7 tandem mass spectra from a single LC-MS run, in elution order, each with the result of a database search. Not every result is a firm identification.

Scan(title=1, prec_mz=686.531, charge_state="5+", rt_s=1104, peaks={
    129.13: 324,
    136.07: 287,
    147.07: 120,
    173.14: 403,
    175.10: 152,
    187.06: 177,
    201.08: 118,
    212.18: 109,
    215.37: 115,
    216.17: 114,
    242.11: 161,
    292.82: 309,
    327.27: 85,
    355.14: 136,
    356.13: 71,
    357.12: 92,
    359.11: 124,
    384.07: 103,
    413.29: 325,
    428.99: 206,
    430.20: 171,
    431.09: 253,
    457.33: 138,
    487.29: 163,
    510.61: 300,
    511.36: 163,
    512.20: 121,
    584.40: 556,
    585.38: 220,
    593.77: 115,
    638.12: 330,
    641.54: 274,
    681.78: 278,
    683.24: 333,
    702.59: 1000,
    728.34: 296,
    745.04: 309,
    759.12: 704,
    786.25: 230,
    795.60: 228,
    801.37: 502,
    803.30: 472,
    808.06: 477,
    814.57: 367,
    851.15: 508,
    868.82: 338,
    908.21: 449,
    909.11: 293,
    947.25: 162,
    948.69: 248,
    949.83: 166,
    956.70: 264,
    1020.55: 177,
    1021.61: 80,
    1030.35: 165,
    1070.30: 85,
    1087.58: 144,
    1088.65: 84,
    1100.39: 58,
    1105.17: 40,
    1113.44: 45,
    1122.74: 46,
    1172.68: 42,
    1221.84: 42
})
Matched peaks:
175.10  y1
487.29  y5
584.40  y6
292.82  y6 2+
728.34  y8
851.15  y19 2+
908.21  y20 2+
1070.30  y23 2+
201.08  b2
1020.55  b9
702.59  b13 2+
759.12  b14 2+
814.57  b25 3+
868.82  b26 3+
173.14  a2
413.29  y9 2+ or y4-NH3
683.24  p-H2O 5+
136.07  immonium Y
585.38  y6 isotope
1021.61  b9 isotope
Candidate sequences: {"ISNVREPHSPDGNLPN(deam)GGGGRPGCAYPGSPGPGTR": "doubtful", "ISNVREPHSPDGNLPNGGGGRPGCAYPGSPGPGTR selected as M+1": "doubtful"}
Measured neutral mass: 3427.619 Da

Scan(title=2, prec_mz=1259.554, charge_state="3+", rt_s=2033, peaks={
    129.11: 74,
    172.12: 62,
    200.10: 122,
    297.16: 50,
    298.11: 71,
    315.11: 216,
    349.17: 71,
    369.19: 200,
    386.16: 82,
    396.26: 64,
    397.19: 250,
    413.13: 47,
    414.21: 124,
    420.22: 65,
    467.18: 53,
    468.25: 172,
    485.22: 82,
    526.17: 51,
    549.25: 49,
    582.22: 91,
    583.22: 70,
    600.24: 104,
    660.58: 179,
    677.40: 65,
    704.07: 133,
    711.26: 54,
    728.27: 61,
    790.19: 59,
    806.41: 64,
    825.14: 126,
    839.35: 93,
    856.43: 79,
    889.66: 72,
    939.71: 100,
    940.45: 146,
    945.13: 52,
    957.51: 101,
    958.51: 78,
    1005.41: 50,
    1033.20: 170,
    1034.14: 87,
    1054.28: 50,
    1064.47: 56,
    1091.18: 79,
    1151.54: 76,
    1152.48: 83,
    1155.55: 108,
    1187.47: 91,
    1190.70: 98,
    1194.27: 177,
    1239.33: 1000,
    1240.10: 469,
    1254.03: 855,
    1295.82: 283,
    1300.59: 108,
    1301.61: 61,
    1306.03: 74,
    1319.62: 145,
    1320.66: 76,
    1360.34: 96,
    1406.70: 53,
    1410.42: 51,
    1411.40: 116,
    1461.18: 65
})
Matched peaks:
349.17  y3
420.22  y4
549.25  y5
677.40  y6
806.41  y7
1064.47  y9
1151.54  y10
1319.62  y12
660.58  y12 2+
1406.70  y13
704.07  y13 2+
825.14  y15 2+
939.71  y17 2+
1033.20  y19 2+
1190.70  y22 2+
1239.33  y23 2+
1295.82  y24 2+
1360.34  y25 2+
1461.18  y27 2+
200.10  b2
315.11  b3
414.21  b4
485.22  b5
600.24  b6
728.27  b7
856.43  b8
957.51  b9
1187.47  b11
1300.59  b12
297.16  b3-H2O
298.11  b3-NH3
396.26  b4-H2O
397.19  b4-NH3
467.18  b5-H2O
582.22  b6-H2O
711.26  b7-NH3
839.35  b8-NH3
172.12  a2
386.16  a4
468.25  b5-NH3 or y8 2+
958.51  b9 isotope
1320.66  y12 isotope
Candidate sequences: {"QADVADQQTTELPAEN(deam)GETENQSPASEEEKEAKSD": "leaning", "QADVADQQTTELPAENGETENQ(deam)SPASEEEKEAKSD": "doubtful", "QADVADQQTTELPAENGETEN(deam)QSPASEEEKEAKSD": "doubtful"}
Protein's organism: Mus musculus
Measured neutral mass: 3775.640 Da

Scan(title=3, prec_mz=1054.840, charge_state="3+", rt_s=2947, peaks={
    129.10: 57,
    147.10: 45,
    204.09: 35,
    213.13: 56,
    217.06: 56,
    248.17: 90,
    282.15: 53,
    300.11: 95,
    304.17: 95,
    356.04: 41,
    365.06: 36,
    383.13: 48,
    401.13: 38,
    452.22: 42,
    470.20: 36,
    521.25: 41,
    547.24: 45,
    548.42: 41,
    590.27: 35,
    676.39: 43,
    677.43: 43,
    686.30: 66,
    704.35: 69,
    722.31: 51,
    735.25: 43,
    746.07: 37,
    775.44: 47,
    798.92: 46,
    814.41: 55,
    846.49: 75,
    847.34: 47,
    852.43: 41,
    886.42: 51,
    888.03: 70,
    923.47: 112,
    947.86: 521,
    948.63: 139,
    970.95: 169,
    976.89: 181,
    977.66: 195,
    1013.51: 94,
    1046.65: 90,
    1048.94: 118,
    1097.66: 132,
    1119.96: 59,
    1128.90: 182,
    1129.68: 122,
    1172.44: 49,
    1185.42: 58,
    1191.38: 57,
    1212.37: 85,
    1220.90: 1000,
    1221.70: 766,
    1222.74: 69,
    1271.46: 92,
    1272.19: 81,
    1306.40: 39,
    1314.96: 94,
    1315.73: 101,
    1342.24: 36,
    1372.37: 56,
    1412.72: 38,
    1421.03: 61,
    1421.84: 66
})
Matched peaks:
147.10  y1
248.17  y2
547.24  y5
676.39  y6
775.44  y7
846.49  y8
886.42  y16 2+
1128.90  y21 2+
1220.90  y23 2+
1271.46  y24 2+
1314.96  y25 2+
947.86  y27 3+
976.89  y28 3+
722.31  b7
1191.38  b12
129.10  y1-H2O
977.66  y18-H2O 2+
1212.37  y23-H2O 2+
970.95  y28-H2O 3+
217.06  b2-H2O
304.17  b3-H2O
401.13  b4-H2O
704.35  b7-H2O
1048.94  p-H2O 3+
847.34  y8 isotope
Candidate sequences: {"FSSPDSTPSPTSSLSSEDKQ(deam)HLAVELADTK": "leaning"}
Measured neutral mass: 3161.498 Da

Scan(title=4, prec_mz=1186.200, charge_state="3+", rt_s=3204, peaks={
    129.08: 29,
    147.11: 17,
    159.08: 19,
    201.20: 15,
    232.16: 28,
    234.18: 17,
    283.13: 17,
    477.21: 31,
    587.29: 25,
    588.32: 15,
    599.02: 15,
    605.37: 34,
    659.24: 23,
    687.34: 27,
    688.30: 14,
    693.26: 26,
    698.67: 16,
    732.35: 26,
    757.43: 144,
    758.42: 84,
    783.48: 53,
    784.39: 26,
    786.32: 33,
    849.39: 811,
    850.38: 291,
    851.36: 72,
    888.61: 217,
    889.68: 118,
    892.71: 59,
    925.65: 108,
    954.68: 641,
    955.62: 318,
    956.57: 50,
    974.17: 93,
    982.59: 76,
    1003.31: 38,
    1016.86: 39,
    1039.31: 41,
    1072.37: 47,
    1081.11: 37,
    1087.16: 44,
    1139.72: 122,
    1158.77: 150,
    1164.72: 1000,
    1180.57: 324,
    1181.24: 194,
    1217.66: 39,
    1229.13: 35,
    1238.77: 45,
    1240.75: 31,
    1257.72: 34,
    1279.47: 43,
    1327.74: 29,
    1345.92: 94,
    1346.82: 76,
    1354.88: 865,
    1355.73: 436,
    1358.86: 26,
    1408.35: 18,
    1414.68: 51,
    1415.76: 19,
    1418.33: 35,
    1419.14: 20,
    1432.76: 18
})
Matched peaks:
147.11  y1
234.18  y2
477.21  y4
605.37  y5
1240.75  y11
1327.74  y12
1414.68  y13
925.65  y18 2+
1139.72  y21 2+
1354.88  y25 2+
849.39  b7
1164.72  b10
1279.47  b11
1158.77  b21 2+
587.29  y5-H2O
1345.92  y25-H2O 2+
1229.13  b23-H2O 2+
1180.57  p-H2O 3+
159.08  immonium W
850.38  b7 isotope
1415.76  y13 isotope
Candidate sequences: {"RLSENNC(diox)SLDDWEIGAGHLSSSAFNSEKNESK": "doubtful"}
Measured neutral mass: 3555.578 Da

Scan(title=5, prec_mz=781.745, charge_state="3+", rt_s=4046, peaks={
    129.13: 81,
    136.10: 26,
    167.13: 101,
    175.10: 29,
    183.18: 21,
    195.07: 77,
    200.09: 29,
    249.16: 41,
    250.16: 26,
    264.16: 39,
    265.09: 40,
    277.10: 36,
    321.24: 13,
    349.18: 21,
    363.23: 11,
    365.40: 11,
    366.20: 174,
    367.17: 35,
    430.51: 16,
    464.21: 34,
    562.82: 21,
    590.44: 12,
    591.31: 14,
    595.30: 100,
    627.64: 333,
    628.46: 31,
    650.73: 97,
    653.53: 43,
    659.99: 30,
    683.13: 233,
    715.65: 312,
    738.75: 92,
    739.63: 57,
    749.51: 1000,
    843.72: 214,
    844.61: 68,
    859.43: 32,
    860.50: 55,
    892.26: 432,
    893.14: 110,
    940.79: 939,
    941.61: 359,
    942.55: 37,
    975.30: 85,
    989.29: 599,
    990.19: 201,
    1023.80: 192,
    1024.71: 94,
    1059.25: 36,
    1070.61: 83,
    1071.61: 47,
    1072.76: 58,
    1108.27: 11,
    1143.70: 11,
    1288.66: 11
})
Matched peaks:
175.10  y1
653.53  y12 2+
738.75  y14 2+
843.72  y16 2+
562.82  y16 3+
892.26  y17 2+
595.30  y17 3+
940.79  y18 2+
627.64  y18 3+
683.13  y19 3+
1072.76  y20 2+
715.65  y20 3+
200.09  b2
464.21  b4
975.30  y19-H3PO4 2+
1059.25  y21-H3PO4 2+
183.18  b2-NH3
366.20  b4-H3PO4
650.73  y19-H3PO4 3+ or y6
1023.80  y20-H3PO4 2+ or y19 2+
749.51  p-H3PO4 3+
367.17  b4-H3PO4 isotope
Candidate sequences: {"KAPS(ph)PPPLGLPLRSDSFSVAAR": "fairly confident"}
Mods: phosphorylation on S4
Chemical formula: C102H168N29O32P
Protein's organism: Mus musculus
Measured neutral mass: 2342.213 Da

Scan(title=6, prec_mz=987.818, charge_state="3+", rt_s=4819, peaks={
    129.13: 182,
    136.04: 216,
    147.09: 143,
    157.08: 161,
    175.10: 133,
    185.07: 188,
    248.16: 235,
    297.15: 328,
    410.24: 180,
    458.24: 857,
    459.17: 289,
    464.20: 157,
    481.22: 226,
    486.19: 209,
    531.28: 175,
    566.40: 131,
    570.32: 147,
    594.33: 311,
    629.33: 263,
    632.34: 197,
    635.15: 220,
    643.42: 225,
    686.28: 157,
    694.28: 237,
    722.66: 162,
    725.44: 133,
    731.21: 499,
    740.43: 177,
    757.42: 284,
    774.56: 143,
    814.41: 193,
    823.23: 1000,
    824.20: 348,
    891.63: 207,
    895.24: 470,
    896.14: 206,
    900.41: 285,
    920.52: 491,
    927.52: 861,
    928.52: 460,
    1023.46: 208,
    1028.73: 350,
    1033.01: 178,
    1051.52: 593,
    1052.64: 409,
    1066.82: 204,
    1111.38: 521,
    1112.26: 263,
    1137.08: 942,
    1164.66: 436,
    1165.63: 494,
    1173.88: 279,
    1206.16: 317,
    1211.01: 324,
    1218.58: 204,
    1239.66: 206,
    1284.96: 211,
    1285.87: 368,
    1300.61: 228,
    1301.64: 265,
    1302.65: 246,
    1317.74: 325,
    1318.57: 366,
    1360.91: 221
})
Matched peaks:
147.09  y1
248.16  y2
458.24  y4
643.42  y6
757.42  y7
920.52  y8
1051.52  y9
1164.66  y10
774.56  y14 2+
823.23  y15 2+
1137.08  y21 2+
1165.63  y22 2+
175.10  b3 2+
632.34  b6
1218.58  b12
1317.74  b13
129.13  y1-H2O
740.43  y7-NH3
1300.61  b13-NH3
459.17  y4 isotope
1052.64  y9 isotope
Candidate sequences: {"M(diox)GQLGLGNQTDAVPSPAQIMYNGQPITK": "leaning"}
Measured neutral mass: 2960.432 Da

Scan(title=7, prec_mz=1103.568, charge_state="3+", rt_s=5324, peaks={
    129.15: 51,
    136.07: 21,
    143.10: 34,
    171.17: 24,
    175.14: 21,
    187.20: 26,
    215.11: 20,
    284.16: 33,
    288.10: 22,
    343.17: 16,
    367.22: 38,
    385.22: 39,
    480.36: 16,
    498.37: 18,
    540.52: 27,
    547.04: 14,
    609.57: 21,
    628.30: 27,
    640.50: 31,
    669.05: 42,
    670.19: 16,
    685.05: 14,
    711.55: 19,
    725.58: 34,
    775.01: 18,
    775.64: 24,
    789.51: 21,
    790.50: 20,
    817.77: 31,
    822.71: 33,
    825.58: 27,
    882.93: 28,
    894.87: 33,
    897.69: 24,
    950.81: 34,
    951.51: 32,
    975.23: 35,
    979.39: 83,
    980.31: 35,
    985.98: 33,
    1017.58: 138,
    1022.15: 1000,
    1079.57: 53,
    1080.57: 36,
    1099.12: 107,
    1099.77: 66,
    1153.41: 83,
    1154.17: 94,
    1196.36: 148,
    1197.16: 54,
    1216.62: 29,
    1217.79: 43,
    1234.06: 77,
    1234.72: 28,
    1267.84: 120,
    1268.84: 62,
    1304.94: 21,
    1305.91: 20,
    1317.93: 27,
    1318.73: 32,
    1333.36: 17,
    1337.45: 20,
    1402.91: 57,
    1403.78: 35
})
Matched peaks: -
Candidate sequences: no peptide assigned
Measured neutral mass: 3307.682 Da

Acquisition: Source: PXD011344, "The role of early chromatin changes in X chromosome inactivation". Sample organism: Mus musculus. Sample conditions: strain: TX1072 female embryonic stem cell line or derived clone; material: embryonic stem cell nuclear extract; extract: anti-FLAG immunoprecipitation, on-bead digest. Peptides were produced with trypsin as the protease. Peptides were fragmented with HCD and the spectra were recorded on Orbitrap Fusion. MS2 resolution: low (0.5 m/z tolerance).